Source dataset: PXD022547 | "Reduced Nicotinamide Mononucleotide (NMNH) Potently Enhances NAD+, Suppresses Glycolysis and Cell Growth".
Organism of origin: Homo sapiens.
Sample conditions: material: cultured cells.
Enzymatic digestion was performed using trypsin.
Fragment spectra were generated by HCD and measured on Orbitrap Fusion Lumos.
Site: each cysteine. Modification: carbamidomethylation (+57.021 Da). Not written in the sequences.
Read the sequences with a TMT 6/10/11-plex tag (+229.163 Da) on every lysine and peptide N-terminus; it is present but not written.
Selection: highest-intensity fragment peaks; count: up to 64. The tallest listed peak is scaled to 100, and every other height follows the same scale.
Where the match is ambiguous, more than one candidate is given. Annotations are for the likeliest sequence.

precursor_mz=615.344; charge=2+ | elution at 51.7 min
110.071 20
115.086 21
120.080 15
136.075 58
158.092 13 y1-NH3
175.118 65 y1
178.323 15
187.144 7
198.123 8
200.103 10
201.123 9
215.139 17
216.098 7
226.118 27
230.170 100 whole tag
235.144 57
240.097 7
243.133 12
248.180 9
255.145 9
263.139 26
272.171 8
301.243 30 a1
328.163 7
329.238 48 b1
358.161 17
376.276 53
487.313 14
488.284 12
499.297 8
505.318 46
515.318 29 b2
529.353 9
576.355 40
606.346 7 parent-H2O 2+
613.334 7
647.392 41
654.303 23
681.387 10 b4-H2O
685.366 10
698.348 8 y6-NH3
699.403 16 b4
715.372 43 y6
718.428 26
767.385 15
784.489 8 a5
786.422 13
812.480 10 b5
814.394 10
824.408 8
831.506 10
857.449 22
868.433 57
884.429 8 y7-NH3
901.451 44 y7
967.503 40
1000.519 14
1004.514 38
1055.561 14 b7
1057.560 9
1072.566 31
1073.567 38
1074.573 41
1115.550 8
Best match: VWPSLQDR
Probability correct: 0.99
Alternative assignments: -
Modified residues: only the fixed ones | Molecular formula: C53[13C]4H89N14[15N]O15 | Explained intensity: 31% | From protein: HAUS augmin-like complex subunit 7 (HAUS7, Q99871) | Taxon: Homo sapiens | Measured neutral mass: 1228.673 Da | Stretches of unproven order: P3-S4, Q6-D7